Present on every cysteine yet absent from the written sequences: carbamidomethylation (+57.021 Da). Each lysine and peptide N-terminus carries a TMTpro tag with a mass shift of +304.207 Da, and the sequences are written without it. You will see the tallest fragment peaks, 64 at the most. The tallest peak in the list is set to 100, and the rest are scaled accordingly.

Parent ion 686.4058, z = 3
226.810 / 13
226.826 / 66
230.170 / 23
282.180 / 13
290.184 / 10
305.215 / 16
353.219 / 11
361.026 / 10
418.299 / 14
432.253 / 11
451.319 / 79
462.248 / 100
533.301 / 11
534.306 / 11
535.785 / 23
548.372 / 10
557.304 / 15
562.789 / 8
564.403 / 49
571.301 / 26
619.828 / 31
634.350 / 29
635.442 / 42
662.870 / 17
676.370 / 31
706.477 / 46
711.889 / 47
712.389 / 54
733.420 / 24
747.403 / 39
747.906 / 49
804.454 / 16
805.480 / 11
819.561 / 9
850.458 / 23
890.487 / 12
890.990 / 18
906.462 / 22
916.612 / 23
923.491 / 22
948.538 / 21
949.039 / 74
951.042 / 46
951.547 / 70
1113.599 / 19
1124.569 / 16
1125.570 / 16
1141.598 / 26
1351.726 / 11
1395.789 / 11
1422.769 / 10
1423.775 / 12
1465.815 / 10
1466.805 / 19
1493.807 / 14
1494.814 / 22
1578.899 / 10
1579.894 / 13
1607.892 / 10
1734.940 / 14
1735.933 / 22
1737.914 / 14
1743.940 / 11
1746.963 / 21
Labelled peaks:
* 462.248 = b5++
* 451.319 = y1+
* 712.389 = b10++ M+1
* 564.403 = y2+
* 747.906 = b11++ M+1
* 711.889 = b10++
* 706.477 = y4+
* 635.442 = y3+
* 747.403 = b11++
* 676.370 = b9++
* 619.828 = b8++
* 571.301 = b7++
* 1141.598 = b7+
* 916.612 = y6+
* 535.785 = b6++
* 906.462 = b5-NH3+
* 923.491 = b5+
* 1494.814 = b11+ M+1
* 1113.599 = a7+
* 305.215 = intact tag
* 1125.570 = b7-NH3+ M+1
* 1124.569 = b7-NH3+
* 1493.807 = b11+
* 282.180 = internal-APL
* 1423.775 = b10+ M+1
* 353.219 = internal-APLA
* 1351.726 = b9+
* 1465.815 = a11+
* 1422.769 = b10+
* 819.561 = y5+
* 562.789 = b7-NH3++
Potential peptides:
1. AFREDFAPLAAIK [99%]
Calculated mass: 2056.1966 Da
Precursor mass error: -0.5 ppm
Explained intensity: 56%
Precursor neutral mass: 2056.196 Da
Residues the ladder does not order: A1-D5

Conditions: The protein sample was treated with trypsin for digestion. Acquisition was done on Orbitrap Fusion Lumos.